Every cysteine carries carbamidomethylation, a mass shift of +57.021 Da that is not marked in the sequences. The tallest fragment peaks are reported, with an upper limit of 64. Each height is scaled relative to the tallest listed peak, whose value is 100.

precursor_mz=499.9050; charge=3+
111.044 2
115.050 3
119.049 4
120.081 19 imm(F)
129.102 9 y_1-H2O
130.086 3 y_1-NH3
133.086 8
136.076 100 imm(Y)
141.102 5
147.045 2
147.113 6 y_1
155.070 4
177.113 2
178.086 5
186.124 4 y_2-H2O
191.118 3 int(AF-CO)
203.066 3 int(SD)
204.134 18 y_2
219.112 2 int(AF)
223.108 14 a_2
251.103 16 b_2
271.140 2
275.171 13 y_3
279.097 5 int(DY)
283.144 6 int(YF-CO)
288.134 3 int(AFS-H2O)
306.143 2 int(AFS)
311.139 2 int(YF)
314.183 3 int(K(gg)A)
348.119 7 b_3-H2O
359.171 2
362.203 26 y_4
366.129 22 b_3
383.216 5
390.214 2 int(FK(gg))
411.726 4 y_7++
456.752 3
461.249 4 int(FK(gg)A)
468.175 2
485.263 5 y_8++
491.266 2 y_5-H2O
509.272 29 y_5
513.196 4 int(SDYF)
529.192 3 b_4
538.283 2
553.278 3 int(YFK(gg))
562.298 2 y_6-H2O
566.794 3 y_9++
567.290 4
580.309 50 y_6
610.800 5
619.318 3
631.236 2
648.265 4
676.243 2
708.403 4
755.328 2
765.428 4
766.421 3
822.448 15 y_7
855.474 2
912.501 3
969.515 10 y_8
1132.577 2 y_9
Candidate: YSDYFK(gg)AFSAGK, 0.99
Modifications: a diglycine remnant of ubiquitin on K6 | Elemental formula: C70H96N16O21 | Calculated monoisotopic mass: 1496.6936 Da | Matched intensity: 83% | From protein: Cytochrome P450 2E1 (Cyp2e1, Q05421) | Observed mass: 1496.693 Da

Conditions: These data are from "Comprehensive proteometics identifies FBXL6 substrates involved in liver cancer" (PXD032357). The sample material stems from Mus musculus. Experimental condition: material: liver tissue; health: normal tissue. The digestion used trypsin. Setup: Orbitrap Fusion, HCD.